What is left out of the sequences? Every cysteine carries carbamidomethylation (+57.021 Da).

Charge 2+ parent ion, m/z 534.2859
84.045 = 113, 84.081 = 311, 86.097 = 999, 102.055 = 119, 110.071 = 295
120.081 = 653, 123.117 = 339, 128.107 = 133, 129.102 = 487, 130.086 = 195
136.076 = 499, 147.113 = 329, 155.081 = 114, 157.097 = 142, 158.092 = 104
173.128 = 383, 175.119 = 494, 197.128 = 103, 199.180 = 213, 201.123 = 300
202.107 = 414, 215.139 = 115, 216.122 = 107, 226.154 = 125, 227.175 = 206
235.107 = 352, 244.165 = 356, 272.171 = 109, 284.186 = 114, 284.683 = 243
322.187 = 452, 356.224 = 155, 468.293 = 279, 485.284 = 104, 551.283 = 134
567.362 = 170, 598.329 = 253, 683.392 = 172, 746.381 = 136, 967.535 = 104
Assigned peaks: none
Peptide: unknown
Precursor neutral mass: 1066.557 Da

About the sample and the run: Sample organism: Mus musculus. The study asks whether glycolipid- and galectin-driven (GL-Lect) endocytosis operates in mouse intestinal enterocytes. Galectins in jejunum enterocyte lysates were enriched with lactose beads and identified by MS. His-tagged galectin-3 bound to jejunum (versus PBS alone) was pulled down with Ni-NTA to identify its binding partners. Sample details: strain: C57BL/6; material: jejunum enterocytes. Peptides were generated by digestion with trypsin. Precursor fragmentation: HCD.